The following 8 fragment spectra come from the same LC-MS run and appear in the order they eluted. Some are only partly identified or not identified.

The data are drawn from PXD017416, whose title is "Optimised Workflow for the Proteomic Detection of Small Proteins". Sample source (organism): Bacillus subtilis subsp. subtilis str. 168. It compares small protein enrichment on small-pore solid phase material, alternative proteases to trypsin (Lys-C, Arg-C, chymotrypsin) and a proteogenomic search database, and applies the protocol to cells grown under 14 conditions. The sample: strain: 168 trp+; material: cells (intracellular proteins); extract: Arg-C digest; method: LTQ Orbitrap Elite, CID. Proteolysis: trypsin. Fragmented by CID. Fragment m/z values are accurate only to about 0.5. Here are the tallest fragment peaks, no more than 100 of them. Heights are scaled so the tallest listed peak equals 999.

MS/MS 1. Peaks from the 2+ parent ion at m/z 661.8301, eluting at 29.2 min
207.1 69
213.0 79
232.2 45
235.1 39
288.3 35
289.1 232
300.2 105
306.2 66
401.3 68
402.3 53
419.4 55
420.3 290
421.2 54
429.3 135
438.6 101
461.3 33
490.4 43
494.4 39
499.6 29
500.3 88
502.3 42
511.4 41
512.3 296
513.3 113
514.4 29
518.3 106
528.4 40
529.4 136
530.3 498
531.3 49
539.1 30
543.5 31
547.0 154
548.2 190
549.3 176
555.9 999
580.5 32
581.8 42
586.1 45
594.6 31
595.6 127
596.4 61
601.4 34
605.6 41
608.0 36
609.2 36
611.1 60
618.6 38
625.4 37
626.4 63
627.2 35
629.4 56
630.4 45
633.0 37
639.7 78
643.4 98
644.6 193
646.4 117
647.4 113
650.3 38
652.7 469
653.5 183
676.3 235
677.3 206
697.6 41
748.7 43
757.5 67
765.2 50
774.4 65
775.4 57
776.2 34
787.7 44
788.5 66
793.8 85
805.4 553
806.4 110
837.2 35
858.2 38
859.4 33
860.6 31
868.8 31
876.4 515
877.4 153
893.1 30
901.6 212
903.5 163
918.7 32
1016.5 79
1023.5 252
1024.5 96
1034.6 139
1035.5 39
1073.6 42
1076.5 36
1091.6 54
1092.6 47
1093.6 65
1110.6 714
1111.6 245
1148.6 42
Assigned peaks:
- 232.2: y2+ +GR
- 289.1: y3+ +G
- 420.3: y4+ +M
- 548.2: y5+ +Q
- 676.3: y6+ +Q
- 805.4: y7+ +Q(+0.98)
- 876.4: y8+ +A
- 438.6: y8++
- 1023.5: y9+ +F
- 512.3: y9++
- 1110.6: y10+ +S
- 555.9: y10++
- 300.2: b3+ +LVS
- 518.3: b5+ +FA
- 647.4: b6+ +Q(+0.98)
- 775.4: b7+ +Q
- 903.5: b8+ +Q
- 1034.6: b9+ +M
- 1091.6: b10+ +G
- 1148.6: b11+ +G
- 530.3: y5-H2O+
- 429.3: b4-H2O+
- 500.3: b5-H2O+
- 629.4: b6-H2O+
- 1016.5: b9-H2O+
- 1073.6: b10-H2O+
- 490.4: a5+
- 652.7: parent-H2O++
- 421.2: y4+ iso1
- 806.4: y7+ iso1
- 877.4: y8+ iso1
- 1024.5: y9+ iso1
- 1035.5: b9+ iso1
- 1111.6: y10+ iso1
Likeliest peptide: LVSFAQ(+0.98)QQMGGR - likely; alternatively LVSFAQQ(+0.98)QMGGR - long shot; alternatively LVSFAQQQ(+0.98)MGGR - long shot
Protein: Small, acid-soluble spore protein B (sspB, P04832)

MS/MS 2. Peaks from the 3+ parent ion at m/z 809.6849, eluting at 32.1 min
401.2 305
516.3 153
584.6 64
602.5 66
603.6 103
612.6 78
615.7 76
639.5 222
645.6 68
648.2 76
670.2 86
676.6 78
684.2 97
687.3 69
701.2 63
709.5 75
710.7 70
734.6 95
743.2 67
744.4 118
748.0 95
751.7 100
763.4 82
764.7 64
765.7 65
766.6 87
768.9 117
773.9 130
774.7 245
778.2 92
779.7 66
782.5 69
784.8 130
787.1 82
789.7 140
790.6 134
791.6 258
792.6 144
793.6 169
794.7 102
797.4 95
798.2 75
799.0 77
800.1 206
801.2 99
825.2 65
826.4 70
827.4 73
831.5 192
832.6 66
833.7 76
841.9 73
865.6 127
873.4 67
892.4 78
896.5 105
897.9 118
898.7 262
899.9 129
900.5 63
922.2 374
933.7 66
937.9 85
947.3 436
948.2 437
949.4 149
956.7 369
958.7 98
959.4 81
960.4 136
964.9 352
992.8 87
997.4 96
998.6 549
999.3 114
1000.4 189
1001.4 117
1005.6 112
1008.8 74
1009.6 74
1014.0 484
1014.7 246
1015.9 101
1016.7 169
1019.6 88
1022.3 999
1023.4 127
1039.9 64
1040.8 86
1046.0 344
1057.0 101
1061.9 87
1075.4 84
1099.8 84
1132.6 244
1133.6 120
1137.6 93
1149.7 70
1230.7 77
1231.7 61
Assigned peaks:
- 401.2: y3+ +PER
- 516.3: y4+ +D
- 744.4: y6+ +DL
- 831.5: y7+ +S
- 960.4: y8+ +E
- 1075.4: y9+ +D
- 1132.6: y10+ +G
- 602.5: y11++ +A
- 766.6: y14++ +LQS
- 898.7: y16++ +TY
- 896.5: b8+
- 1009.6: b9+ +L
- 1137.6: b10+ +Q
- 734.6: b14++
- 799.0: b15++ +E
- 956.7: b18++ +SDL
- 1014.0: b19++ +D
- 832.6: y7+ iso1
- 1133.6: y10+ iso1
Likeliest peptide: KGDSQ(+0.98)DTYLQSAGDESDLDPER - likely; alternatively KGDSQDTYLQ(+0.98)SAGDESDLDPER - long shot
Protein: Uncharacterized protein YlaL (ylaL, O07636)

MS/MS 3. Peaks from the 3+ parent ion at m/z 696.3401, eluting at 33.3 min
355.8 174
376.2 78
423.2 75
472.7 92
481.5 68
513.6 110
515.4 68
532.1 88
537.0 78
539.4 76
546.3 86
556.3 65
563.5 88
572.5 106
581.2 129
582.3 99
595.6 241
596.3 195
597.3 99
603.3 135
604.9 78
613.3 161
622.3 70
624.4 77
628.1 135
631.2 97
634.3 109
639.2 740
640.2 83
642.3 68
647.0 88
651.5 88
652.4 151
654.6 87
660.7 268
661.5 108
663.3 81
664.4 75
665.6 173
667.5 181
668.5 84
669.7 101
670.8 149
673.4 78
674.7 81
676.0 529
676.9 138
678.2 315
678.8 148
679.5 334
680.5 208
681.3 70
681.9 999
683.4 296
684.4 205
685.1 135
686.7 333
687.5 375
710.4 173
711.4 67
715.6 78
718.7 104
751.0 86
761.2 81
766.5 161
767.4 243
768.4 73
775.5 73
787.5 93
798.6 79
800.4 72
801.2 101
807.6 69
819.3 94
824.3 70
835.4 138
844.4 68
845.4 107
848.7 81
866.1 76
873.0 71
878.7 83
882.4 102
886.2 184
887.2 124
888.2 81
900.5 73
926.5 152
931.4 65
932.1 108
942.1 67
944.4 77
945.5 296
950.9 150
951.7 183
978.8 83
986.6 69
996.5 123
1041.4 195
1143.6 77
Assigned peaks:
- 556.3: y5+
- 613.3: y6+ +G
- 710.4: y7+ +P
- 767.4: y8+ +G
- 882.4: y9+ +D
- 996.5: y10+ +N
- 1143.6: y11+ +F
- 572.5: y11++
- 775.5: y15++
- 651.5: b6+
- 845.4: b8+ +GH
- 944.4: b9+ +V
- 472.7: b9++
- 546.3: b10++ +F
- 603.3: b11++ +N
- 660.7: b12++ +D
- 900.5: b18++
- 539.4: y5-NH3+
- 766.5: b15++ or y15-H2O++
- 711.4: y7+ iso1
- 768.4: y8+ iso1
Likeliest peptide: (+26.02)-TADSHLGHVFNDGPGPNGLR - likely

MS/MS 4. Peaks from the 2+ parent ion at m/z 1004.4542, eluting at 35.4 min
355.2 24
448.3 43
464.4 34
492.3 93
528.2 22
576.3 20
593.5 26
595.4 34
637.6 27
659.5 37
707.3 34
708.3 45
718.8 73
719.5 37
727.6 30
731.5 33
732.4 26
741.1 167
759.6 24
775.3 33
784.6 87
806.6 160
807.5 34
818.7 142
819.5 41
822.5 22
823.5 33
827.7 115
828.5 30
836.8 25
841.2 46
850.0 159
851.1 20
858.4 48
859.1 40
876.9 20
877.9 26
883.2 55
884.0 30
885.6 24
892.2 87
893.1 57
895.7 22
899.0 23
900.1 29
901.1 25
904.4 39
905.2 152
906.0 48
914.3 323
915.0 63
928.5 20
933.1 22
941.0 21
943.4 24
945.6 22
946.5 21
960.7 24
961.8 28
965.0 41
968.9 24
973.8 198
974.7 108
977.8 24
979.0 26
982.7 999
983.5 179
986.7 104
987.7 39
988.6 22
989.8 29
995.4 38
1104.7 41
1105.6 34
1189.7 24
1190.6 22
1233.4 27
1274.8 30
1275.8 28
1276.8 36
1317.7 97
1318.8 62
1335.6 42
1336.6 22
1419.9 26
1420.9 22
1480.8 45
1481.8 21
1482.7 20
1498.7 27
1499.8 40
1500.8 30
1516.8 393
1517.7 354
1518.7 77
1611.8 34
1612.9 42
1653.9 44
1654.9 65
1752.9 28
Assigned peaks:
- 528.2: y4+
- 1233.4: y9+
- 1516.8: y11+ +PW
- 1653.9: y12+ +H
- 827.7: y12++
- 1752.9: y13+ +V
- 355.2: b3+ +(+26.02)-TQV
- 492.3: b4+ +H
- 775.3: b6+ +PW
- 904.4: b7+ +E
- 1189.7: b9+ +RE
- 1317.7: b10+ +Q
- 1480.8: b11+ +Y
- 741.1: b11++
- 1611.8: b12+ +M
- 806.6: b12++
- 850.0: b13++ +S
- 914.3: b14++ +Q
- 1498.7: y11-H2O+
- 818.7: y12-H2O++
- 905.2: b14-H2O++
- 464.4: a4+
- 1190.6: b9+ iso1
- 1318.8: b10+ iso1
- 1481.8: b11+ iso1
- 1517.7: y11+ iso1
- 1612.9: b12+ iso1
Likeliest peptide: (+26.02)-TQVHPWEREQYMSQY - very likely
Modified residues: an acetaldehyde adduct on the N-terminus | Calculated mass: 2006.8945 Da | Protein: Glutamine synthetase (glnA, P12425)

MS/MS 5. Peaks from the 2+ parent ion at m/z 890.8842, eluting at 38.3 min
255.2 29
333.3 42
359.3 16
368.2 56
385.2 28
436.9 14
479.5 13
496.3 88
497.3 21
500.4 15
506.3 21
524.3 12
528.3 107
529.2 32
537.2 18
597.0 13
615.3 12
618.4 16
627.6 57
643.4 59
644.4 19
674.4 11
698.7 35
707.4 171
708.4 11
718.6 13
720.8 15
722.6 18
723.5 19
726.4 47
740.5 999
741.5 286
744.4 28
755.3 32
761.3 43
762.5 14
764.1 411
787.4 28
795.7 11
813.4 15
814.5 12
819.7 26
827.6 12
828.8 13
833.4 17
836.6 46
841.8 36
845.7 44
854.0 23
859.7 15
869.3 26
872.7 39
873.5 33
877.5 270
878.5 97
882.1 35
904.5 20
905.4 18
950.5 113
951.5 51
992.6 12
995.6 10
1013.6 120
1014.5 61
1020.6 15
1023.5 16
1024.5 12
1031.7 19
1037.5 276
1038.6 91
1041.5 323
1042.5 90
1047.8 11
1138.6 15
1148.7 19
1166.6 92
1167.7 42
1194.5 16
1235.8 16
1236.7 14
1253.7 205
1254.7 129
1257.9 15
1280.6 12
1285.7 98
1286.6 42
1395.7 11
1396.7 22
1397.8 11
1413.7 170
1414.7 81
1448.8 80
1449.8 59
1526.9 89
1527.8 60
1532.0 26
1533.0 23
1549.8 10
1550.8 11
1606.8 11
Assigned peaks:
- 333.3: y3+ +TGR
- 496.3: y4+ +Y
- 643.4: y5+ +F
- 740.5: y6+ +P
- 877.5: y7+ +H
- 1037.5: y8+ +C(+57.02)
- 1166.6: y9+ +E
- 1253.7: y10+ +S
- 627.6: y10++
- 1413.7: y11+ +C(+57.02)
- 707.4: y11++
- 1526.9: y12+ +I
- 764.1: y12++
- 255.2: b2+ +(+26.02)-VE
- 368.2: b3+ +I
- 528.3: b4+ +C(+57.02)
- 744.4: b6+ +SE
- 1041.5: b8+ +C(+57.02)H
- 1285.7: b10+ +PF
- 1448.8: b11+ +Y
- 1396.7: y11-NH3+
- 726.4: b6-H2O+
- 1013.6: a8+
- 882.1: parent-H2O++
- 497.3: y4+ iso1
- 529.2: b4+ iso1
- 644.4: y5+ iso1
- 741.5: y6+ iso1
- 878.5: y7+ iso1
- 1038.6: y8+ iso1
- 1042.5: b8+ iso1
- 1167.7: y9+ iso1
- 1254.7: y10+ iso1
- 1286.6: b10+ iso1
- 1397.8: y11-NH3+ iso1
- 1414.7: y11+ iso1
- 1449.8: b11+ iso1
- 1527.8: y12+ iso1
Likeliest peptide: (+26.02)-VEIC(+57.02)SEC(+57.02)HPFYTGR - very likely
Modified residues: an acetaldehyde adduct on the N-terminus, carbamidomethylation on C4 and carbamidomethylation on C7 | Calculated mass: 1779.7709 Da | Protein: Large ribosomal subunit protein bL31 (rpmE, Q03223)

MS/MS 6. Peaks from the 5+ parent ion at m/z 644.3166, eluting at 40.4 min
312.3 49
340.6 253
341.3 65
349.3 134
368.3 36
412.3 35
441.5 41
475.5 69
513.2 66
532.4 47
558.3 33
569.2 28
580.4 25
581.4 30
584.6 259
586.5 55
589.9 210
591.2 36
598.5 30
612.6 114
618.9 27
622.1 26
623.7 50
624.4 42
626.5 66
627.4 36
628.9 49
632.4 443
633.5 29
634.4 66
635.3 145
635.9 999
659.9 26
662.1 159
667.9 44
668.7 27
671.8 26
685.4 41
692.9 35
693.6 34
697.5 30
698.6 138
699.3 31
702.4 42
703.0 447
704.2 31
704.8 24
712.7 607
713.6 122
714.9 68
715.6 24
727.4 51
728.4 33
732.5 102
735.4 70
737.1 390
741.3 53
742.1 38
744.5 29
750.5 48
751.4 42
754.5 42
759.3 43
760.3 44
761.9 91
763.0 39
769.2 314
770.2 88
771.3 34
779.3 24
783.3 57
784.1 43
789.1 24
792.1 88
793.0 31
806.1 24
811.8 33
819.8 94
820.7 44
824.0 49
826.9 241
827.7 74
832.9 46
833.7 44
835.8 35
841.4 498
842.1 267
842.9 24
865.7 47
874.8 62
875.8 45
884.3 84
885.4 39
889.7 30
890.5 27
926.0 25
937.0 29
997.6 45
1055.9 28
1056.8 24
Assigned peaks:
- 349.3: y5++
- 662.1: y11++
- 712.7: y12++ +T
- 769.2: y13++ +L
- 698.6: y18+++
- 412.3: b3+ +(+26.02)-TFH
- 624.4: b5+ +PD
- 884.3: b7+ +ME
- 792.1: b13++
- 612.6: y10++ or b10++
- 841.4: b14++ or b22+++
- 885.4: b7+ iso1
Likeliest peptide: (+26.02)-TFHPDMEIKVEDNVLTVARPSDQKEHR - likely

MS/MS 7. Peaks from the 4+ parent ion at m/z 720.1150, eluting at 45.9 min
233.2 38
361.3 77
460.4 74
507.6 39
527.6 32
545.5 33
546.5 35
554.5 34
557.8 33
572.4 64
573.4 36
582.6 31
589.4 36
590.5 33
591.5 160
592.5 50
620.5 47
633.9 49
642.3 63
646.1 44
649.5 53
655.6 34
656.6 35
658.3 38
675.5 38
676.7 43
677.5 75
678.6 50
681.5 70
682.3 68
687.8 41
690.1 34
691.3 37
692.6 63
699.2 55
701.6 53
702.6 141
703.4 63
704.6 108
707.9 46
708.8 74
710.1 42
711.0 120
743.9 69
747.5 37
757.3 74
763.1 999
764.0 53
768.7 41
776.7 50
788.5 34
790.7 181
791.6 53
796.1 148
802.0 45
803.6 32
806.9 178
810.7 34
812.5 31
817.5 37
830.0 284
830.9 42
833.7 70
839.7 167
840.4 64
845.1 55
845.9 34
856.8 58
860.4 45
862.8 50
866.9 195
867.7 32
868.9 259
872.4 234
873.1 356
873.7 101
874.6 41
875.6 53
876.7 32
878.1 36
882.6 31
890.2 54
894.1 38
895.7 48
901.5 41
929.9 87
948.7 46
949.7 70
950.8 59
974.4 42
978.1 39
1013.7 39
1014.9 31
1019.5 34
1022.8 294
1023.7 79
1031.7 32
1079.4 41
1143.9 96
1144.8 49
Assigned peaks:
- 591.5: y5+
- 948.7: y8+ +DIE
- 747.5: y13++
- 872.4: b16++
- 929.9: b17++ +D
- 763.1: b21+++
- 868.9: b24+++ +MVS
- 702.6: y6-H2O+
- 806.9: y22+++ or b22+++
- 592.5: y5+ iso1
Likeliest peptide: MKTVKVN(+0.98)IVTPDGPVYDADIEMVSVR - long shot; alternatively MKTVKVNIVTPDGPVYDADIEMVSVR with an M+1 precursor - long shot

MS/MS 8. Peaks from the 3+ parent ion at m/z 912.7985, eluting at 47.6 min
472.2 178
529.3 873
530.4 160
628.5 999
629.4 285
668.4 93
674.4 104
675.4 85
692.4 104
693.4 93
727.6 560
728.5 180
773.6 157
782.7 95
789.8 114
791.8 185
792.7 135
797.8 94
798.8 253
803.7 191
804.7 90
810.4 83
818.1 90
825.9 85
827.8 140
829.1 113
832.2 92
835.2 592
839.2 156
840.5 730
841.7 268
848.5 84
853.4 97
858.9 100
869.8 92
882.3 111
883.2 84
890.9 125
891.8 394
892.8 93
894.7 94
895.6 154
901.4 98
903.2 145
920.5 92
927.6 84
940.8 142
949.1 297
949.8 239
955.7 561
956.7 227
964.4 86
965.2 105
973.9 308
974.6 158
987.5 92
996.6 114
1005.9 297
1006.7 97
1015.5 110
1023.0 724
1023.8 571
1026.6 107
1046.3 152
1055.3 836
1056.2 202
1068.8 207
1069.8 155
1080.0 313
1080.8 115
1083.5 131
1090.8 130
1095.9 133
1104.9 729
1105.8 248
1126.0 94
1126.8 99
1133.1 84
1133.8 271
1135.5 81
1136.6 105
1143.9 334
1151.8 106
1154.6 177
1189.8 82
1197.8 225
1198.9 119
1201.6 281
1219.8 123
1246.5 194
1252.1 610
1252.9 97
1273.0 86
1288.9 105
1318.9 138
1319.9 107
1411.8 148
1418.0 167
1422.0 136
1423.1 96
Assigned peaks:
- 472.2: y4+
- 529.3: y5+ +G
- 628.5: y6+ +V
- 727.6: y7+ +V
- 840.5: y8+ +L
- 955.7: y9+ +D
- 1068.8: y10+ +I
- 1197.8: y11+ +Q(+0.98)
- 827.8: y15++
- 973.9: y17++ +EY
- 1023.0: y18++ +V
- 1080.0: y19++ +I
- 1143.9: y20++ +Q
- 1201.6: y21++ +D
- 1252.1: y22++ +T
- 692.4: b6+
- 920.5: b8+ +VE
- 1083.5: b9+ +Y
- 1154.6: b10+ +A
- 1411.8: b12+ +KE
- 835.2: b14++ +KQ(+0.98)
- 891.8: b15++ +I
- 949.1: b16++ +D
- 1005.9: b17++ +L
- 1055.3: b18++ +V
- 1104.9: b19++ +V
- 1133.1: b20++ +G
- 1246.5: b22++ +PE
- 674.4: b6-H2O+
- 530.4: y5+ iso1
- 629.4: y6+ iso1
- 728.5: y7+ iso1
- 841.7: y8+ iso1
- 956.7: y9+ iso1
- 1069.8: y10+ iso1
- 1198.9: y11+ iso1
Likeliest peptide: YATDQIVEYAKEKQ(+0.98)IDLVVGPEAR - very likely
Modified residues: deamidation on Q14 | Calculated mass: 2735.4018 Da | Protein: Adenine phosphoribosyltransferase (apt, O34443)